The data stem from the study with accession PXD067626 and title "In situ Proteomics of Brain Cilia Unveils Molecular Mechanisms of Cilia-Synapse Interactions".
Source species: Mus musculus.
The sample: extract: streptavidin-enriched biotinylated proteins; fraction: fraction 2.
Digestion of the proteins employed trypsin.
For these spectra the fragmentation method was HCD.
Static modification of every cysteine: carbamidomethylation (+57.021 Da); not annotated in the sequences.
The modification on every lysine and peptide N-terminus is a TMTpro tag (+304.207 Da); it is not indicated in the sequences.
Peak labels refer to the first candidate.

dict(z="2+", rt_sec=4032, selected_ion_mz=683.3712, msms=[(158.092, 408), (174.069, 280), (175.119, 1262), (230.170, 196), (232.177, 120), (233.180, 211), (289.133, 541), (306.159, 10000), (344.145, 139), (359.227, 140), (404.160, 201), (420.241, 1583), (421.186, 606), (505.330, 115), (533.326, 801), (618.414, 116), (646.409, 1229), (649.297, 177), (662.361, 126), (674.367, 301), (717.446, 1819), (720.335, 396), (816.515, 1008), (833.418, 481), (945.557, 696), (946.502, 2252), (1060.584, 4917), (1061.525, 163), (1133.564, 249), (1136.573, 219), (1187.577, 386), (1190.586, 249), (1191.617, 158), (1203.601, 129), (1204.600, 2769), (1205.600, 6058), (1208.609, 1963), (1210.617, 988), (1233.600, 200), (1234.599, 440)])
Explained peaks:
- y2, 306.159
- b7, 1060.584
- y8, 946.502
- b4, 717.446
- b1, 420.241
- y1, 175.119
- b3, 646.409
- b5, 816.515
- b2, 533.326
- b6, 945.557
- y3, 421.186
- y2-NH3, 289.133
- y7, 833.418
- y1-NH3, 158.092
- y6, 720.335
- prec-H2O(2+), 674.367
- y3-NH3, 404.160
- y5, 649.297
- b8, 1191.617
- VED internal, 344.145
- a3, 618.414
- a2, 505.330
Best match: DILAVEDMR
ID confidence: 99%
PTMs: only the fixed ones
Calculated mass: 1364.7294 Da
Neutral mass: 1364.728 Da
Order not fixed by the main ion series: none